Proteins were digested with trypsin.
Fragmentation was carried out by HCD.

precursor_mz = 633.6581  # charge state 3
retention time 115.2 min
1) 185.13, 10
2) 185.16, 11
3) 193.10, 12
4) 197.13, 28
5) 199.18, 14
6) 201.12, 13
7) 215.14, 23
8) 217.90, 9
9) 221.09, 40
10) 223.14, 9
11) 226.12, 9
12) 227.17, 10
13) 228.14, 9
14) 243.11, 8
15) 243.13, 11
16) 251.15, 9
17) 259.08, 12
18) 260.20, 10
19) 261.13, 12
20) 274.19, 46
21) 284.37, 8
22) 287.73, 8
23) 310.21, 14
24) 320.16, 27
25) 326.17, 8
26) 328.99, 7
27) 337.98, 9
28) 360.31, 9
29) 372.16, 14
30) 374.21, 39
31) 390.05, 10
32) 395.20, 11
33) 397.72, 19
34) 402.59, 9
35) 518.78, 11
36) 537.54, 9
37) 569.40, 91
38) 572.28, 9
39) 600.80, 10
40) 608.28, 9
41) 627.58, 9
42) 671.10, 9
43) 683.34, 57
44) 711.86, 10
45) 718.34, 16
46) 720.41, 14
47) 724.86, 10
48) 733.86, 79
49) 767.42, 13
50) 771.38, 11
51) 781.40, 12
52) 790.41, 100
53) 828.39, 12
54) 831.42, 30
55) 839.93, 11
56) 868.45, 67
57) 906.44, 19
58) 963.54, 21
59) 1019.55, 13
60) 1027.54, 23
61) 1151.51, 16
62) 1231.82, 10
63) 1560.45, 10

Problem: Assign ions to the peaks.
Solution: 274.19 (y2); 397.72 (y6²⁺); 518.78 (y8²⁺); 683.34 (y11²⁺); 733.86 (y12²⁺); 790.41 (y13²⁺); 839.93 (y14²⁺); 868.45 (y15²⁺); 221.09 (b2); 320.16 (b3); 906.44 (y7-NH3); 724.86 (y12-H2O²⁺); 781.40 (y13-H2O²⁺); 193.10 (a2); 197.13 (LT-H2O internal); 215.14 (LT internal); 243.13 (EI internal)

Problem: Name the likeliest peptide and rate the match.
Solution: YGVLTAEEIESRYNVR
ID confidence: secure
Other possibilities: none found